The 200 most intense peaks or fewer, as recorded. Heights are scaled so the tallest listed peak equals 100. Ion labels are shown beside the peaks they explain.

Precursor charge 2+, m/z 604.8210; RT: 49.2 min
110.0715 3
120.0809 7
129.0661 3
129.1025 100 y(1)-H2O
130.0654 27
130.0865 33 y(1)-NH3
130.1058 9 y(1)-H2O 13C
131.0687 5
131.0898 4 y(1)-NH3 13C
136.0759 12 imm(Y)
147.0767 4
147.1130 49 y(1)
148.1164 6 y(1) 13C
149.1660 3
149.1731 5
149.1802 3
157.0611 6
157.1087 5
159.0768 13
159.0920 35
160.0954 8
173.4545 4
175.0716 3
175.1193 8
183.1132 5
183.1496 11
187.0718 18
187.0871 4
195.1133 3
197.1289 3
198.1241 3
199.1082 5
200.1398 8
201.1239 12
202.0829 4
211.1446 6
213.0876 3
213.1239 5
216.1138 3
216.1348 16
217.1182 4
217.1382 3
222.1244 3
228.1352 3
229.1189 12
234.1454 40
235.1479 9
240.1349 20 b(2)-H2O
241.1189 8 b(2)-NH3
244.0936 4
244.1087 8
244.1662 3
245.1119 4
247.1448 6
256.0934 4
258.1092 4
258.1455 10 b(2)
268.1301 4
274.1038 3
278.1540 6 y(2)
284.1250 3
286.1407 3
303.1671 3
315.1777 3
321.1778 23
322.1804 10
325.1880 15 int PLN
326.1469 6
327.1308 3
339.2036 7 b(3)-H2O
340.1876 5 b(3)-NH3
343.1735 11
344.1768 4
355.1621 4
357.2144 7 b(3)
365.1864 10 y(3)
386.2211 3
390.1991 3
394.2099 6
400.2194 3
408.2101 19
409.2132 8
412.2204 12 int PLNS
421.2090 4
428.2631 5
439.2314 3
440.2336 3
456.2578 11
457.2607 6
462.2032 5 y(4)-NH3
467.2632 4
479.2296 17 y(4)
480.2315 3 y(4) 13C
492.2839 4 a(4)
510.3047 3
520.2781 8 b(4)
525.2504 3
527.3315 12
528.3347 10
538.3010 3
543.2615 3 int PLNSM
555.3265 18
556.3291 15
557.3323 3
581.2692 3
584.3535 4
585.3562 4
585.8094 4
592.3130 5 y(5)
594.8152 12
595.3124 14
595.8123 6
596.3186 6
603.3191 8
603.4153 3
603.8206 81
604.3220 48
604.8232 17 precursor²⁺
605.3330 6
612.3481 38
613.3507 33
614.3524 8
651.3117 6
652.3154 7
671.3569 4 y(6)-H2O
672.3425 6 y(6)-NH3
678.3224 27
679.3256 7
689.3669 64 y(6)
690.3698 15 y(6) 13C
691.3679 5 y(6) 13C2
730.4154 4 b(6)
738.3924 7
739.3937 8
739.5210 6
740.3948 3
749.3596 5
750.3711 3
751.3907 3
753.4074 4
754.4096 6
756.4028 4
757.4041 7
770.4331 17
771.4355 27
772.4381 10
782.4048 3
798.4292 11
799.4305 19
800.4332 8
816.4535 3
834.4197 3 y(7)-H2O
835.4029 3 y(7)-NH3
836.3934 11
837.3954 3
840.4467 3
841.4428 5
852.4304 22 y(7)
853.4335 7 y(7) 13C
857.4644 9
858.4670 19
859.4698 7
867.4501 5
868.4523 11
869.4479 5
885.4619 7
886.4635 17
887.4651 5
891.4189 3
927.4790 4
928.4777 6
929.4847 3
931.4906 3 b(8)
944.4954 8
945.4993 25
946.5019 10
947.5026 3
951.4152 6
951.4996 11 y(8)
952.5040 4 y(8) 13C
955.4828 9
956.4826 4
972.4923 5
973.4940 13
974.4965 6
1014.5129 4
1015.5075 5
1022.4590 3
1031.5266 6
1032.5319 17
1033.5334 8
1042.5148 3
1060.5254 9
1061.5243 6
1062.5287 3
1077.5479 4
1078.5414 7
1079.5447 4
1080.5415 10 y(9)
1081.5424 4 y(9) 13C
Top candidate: KEVYPLNSMK [secure]
Calculated monoisotopic mass: 1207.6271 Da
Cleavages seen: 9 of 9
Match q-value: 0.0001
Protein match: L-serine ammonia-lyase (sdaA, D5RCJ4)
Residues: 124-133
Species: Fusobacterium nucleatum
Measured neutral mass: 1207.627 Da
Probable second peptide in the scan: RGELVGWSSSK, 2+, precursor 603.32. Ions: y(2) 234.1454, y(3) 321.1778, b(3) 343.1735, y(4) 408.2101, b(4) 456.2578, b(5) 555.3265, b(6) 612.3481, y(6) 651.3117, b(7) 798.4292, b(8) 885.4619, b(9) 972.4923

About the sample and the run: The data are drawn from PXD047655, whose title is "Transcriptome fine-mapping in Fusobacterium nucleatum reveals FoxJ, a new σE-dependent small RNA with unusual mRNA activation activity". The biological material was derived from Fusobacterium nucleatum subsp. nucleatum ATCC 23726. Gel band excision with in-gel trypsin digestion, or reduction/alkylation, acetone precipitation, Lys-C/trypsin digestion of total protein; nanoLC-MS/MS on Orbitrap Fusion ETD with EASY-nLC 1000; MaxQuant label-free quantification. Conditions of this sample: strain: ATCC 23726; material: cells; genome: NZ_CP028109.1. The enzyme used for digestion was trypsin. The fragmentation method was HCD, and the measurements were made on Orbitrap Fusion.